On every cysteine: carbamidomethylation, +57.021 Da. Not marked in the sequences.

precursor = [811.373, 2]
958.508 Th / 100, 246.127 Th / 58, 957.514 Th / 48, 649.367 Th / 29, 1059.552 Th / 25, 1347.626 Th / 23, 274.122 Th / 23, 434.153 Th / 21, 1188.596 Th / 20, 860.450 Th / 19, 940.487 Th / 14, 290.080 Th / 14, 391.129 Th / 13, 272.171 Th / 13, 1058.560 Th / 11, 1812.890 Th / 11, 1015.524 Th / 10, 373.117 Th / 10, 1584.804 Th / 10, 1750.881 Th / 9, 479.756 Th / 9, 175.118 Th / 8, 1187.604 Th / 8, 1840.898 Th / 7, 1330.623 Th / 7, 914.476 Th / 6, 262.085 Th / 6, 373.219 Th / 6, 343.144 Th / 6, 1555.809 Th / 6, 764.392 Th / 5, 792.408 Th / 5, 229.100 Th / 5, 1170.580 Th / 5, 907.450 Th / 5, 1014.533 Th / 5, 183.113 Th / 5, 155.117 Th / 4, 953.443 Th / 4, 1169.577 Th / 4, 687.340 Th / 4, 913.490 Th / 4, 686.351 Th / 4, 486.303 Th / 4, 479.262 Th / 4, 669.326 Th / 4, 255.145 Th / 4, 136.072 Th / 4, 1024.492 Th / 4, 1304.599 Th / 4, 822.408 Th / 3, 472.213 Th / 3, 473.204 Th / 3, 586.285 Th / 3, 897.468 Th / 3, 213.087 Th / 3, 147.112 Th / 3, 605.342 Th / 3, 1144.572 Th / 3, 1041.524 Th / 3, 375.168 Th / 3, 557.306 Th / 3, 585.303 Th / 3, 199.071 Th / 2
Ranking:
- CLCETPPN(+0.98)YLTPR [moderate, 65%]
- CLCETPPNYLTPR via the M+1 peak [very low, 30%]
The extra dalton could be deamidation or an isotope peak.
Protein: Cytosol aminopeptidase (g.23098, A0A1B6G7K8)
Neutral mass: 1620.731 Da
Fragment assignments, taking the likeliest candidate:
- y1, 175.118
- int. PN(+0.98), 213.087
- a2, 246.127
- y2-NH3, 255.145
- int. CE-CO, 262.085
- y2, 272.171
- b2, 274.122
- int. CE, 290.080
- int. CET-H2O, 373.117
- y3, 373.219
- int. CET, 391.129
- b3, 434.153
- int. PPN(+0.98)Y, 473.204
- y8^2, 479.756
- y4, 486.303
- y10-NH3^2, 586.285
- y5, 649.367
- y6, 764.392
- y8-H2O, 940.487
- y8, 958.508
- y9-H2O, 1041.524
- y9, 1059.552
- y10-H2O, 1170.580
- y10, 1188.596
- y11-H2O, 1330.623

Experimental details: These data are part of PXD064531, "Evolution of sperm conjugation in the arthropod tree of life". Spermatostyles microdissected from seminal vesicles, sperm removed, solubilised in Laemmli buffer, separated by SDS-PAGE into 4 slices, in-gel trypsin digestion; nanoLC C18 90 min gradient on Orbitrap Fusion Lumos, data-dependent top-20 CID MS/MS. Conditions of this sample: organism: Cuerna striata; material: spermatostyles (pooled from several males); extract: SDS-PAGE gel slice, in-gel tryptic digest; fraction: gel slice 2. Digested with trypsin. Acquired on Orbitrap Fusion Lumos.